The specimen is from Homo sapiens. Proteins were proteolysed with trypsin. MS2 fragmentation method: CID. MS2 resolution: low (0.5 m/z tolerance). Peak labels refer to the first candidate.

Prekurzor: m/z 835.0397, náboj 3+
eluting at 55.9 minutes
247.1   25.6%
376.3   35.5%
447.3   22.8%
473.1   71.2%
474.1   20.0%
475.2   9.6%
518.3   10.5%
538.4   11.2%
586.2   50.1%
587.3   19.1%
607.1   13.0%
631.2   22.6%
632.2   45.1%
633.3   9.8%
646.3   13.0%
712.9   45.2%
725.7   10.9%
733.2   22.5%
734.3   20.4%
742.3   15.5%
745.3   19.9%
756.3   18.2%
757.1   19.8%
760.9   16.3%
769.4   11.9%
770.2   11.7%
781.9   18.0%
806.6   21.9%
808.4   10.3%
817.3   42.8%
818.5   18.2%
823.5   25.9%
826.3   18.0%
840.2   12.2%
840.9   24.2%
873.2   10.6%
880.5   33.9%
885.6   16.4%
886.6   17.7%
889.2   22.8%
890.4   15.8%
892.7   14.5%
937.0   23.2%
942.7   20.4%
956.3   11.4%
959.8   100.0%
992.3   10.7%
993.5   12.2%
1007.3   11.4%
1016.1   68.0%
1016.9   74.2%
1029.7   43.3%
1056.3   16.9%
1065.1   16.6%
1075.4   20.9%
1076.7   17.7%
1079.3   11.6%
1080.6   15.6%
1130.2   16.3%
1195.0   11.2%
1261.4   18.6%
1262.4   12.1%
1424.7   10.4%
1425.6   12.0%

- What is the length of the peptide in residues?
  Peptide length = 19 residues.

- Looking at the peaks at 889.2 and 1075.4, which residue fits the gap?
  The step is 186.2; tryptophan (W) has residue mass 186.1 and matches it.

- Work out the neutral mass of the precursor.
  From (m/z − 1.00728) × 3 we get 2502.097 Da.

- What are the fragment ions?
  247.1 y2 +PM; 376.3 y3 +E; 473.1 y4 +P; 586.2 y5 +L; 733.2 y6 +F; 992.3 y8 +C[Carbamidomethyl]V; 1079.3 y9 +S; 646.3 b4; 889.2 b6 +DQ; 1075.4 b7 +W; 1261.4 b9 +GE; 631.2 b9++; 1424.7 b10 +Y; 712.9 b10++; 756.3 b11++ +S; 959.8 b14++ +C[Carbamidomethyl]VF; 1016.1 b15++ +L; 474.1 y4 isotope; 587.3 y5 isotope; 890.4 b6 isotope; 1262.4 b9 isotope

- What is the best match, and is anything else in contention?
  [TMT6plex]-VDSDDQWGEYSC[Carbamidomethyl]VFLPEPM (very high)

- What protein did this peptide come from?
  Basigin (BSG, P35613), residues 192 to 210.

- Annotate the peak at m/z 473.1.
  m/z 473.1 = y4; the last 4 residues (PEPM), charge 1+.

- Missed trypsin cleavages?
  None.

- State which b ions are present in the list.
  b4, b6, b7, b9, b10, b11, b14 and b15.